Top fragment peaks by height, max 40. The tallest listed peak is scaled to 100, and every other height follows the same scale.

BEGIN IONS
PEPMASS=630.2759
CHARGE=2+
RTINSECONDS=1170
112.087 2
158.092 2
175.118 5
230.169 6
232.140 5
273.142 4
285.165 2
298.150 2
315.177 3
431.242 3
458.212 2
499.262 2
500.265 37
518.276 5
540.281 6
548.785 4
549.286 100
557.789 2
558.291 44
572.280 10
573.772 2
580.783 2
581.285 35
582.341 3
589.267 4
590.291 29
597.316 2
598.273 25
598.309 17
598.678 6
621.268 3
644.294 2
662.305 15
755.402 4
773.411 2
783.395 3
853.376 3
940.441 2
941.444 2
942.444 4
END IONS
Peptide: [+229.1629]-GSGS[+79.9663]PWM[+15.9949]GR
Posterior probability: 99%
Not ruled out: -
Theoretical neutral mass: 1258.5369 Da | Share of listed intensity explained: 40% | Protein match: ADP-ribosylation factor guanine nucleotide-exchange factor 2 (brefeldin A-inhibited) (arfgef2, E7FCG1) | Species: Danio rerio | Observed mass: 1258.537 Da | Order not shown by the fragments: G1-G3, P5-M7
Annotation: Imm-R-NH3 = 112.09, y1-NH3+ = 158.09, y1+ = 175.12, tag ion = 230.17, y2+ = 232.14, y3-CH4SO+ = 315.18, b3+ = 431.24, b4-H3PO4+ = 500.27, p-H3PO4++ = 581.29, b5-H3PO4+ = 597.32, p-CH4SO++ = 598.27, y5-CH4SO+ = 598.31, p-H2O++ = 621.27, y5+ = 662.31, b6-H3PO4+ = 783.40

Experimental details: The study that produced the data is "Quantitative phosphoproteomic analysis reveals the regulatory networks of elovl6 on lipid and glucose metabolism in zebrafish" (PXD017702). Source species: Danio rerio. Digestion was done with trypsin. Recorded with HCD fragmentation (instrument: Q Exactive Plus).